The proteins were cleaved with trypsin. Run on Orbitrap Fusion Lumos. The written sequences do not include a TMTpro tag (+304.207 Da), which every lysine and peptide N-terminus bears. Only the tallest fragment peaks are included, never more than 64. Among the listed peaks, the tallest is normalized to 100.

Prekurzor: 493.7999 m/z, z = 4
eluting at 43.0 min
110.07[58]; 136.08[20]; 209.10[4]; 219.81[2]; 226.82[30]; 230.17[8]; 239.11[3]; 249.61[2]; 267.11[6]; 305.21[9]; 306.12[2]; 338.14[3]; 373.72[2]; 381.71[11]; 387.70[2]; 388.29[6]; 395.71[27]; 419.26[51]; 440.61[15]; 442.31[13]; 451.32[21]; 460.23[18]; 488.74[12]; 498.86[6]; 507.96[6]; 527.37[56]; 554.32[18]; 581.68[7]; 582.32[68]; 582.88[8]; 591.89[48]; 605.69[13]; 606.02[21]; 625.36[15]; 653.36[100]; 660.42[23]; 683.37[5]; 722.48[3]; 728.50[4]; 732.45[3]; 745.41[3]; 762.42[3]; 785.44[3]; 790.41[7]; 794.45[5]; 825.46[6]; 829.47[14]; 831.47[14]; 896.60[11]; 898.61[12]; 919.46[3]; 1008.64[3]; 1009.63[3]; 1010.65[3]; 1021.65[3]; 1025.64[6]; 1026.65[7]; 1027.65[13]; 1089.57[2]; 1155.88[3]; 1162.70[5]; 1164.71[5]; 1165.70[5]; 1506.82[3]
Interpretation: NYAHEGLKK, very strong, 99%
Modifications: only the fixed ones | Elemental formula: C71[13C]21H149N17[15N]6O23 | Calculated mass: 1971.1723 Da | Error: -0.9 ppm
Peak assignments:
110.07[58] = H immonium; 136.08[20] = Y immonium; 209.10[4] = internal AH; 219.81[2] = ?; 226.82[30] = ?; 230.17[8] = ?; 239.11[3] = internal HE-CO; 249.61[2] = ?; 267.11[6] = internal HE; 305.21[9] = tag ion; 306.12[2] = ?; 338.14[3] = internal AHE; 373.72[2] = ?; 381.71[11] = ?; 387.70[2] = ?; 388.29[6] = ?; 395.71[27] = b4²⁺; 419.26[51] = b1; 440.61[15] = y6³⁺; 442.31[13] = y2²⁺; 451.32[21] = y1; 460.23[18] = b5²⁺; 488.74[12] = b6²⁺; 498.86[6] = y3²⁺; 507.96[6] = b8³⁺; 527.37[56] = y4²⁺; 554.32[18] = a2; 581.68[7] = ?; 582.32[68] = b2; 582.88[8] = y5-H2O²⁺; 591.89[48] = y5²⁺; 605.69[13] = ?; 606.02[21] = ?; 625.36[15] = a3; 653.36[100] = b3; 660.42[23] = y6²⁺; 683.37[5] = ?; 722.48[3] = ?; 728.50[4] = ?; 732.45[3] = internal EGLK; 745.41[3] = ?; 762.42[3] = a4; 785.44[3] = ?; 790.41[7] = b4; 794.45[5] = ?; 825.46[6] = ?; 829.47[14] = ?; 831.47[14] = ?; 896.60[11] = ?; 898.61[12] = ?; 919.46[3] = b5; 1008.64[3] = ?; 1009.63[3] = ?; 1010.65[3] = ?; 1021.65[3] = ?; 1025.64[6] = ?; 1026.65[7] = ?; 1027.65[13] = ?; 1089.57[2] = b7; 1155.88[3] = ?; 1162.70[5] = ?; 1164.71[5] = ?; 1165.70[5] = ?; 1506.82[3] = ?